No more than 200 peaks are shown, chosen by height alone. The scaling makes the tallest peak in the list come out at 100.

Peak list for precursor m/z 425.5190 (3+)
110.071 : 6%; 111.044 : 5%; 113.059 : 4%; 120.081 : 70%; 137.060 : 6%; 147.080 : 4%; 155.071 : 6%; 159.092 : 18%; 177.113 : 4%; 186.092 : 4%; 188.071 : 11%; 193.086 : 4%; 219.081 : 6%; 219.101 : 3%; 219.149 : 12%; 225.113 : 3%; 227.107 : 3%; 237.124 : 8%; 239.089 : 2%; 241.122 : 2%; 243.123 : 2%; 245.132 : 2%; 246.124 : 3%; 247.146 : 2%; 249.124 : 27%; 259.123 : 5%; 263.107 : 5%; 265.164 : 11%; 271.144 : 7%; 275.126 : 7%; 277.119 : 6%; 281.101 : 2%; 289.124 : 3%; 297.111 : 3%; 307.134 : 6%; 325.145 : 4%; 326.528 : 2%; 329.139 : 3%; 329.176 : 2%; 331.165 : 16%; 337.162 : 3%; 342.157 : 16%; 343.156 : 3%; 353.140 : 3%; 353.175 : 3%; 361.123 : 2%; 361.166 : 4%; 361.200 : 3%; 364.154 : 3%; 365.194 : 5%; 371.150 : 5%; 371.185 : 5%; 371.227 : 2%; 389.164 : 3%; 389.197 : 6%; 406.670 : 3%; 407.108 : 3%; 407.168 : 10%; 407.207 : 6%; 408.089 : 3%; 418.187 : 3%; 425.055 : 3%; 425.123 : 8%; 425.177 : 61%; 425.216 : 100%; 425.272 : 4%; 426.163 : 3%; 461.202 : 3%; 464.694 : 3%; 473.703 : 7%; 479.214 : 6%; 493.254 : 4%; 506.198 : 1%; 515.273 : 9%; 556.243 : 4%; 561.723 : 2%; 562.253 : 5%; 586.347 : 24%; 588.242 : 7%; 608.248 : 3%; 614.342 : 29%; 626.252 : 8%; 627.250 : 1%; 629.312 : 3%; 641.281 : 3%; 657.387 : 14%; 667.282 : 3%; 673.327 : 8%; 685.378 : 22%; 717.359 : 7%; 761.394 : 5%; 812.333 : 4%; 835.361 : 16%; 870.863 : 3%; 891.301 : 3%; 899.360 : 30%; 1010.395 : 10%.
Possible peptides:
- VFESWM[+15.9949]HHW: firm
Precursor mass error: +1.0 ppm | Intensity explained: 27% | Bond coverage: 7 of 8 | Protein match: HLA class II histocompatibility antigen gamma chain (CD74, P04233) | Order taken from the database: H8-W9
Matched peaks:
110.071: H immonium
120.081: F immonium
159.092: W immonium
219.149: a2
247.146: b2
342.157: y2
364.154: internal FES
406.670: y5++
479.214: y3
556.243: y8-CH4SO++
562.253: y4-CH4SO
588.242: y8++
626.252: y4
627.250: y4 13C
812.333: y5
835.361: y6-CH4SO
899.360: y6
1010.395: y7-H2O

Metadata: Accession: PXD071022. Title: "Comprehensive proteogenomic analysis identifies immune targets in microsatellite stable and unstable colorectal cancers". Species of origin: Homo sapiens. Recorded for this sample: material: primary tumor tissue (sigmoid colon); clinical group: colon adenocarcinoma; extract: HLA class I peptides (W6/32 immunoprecipitation). The experiment did not involve protease digestion of the sample. Acquisition instrument: Orbitrap Ascend.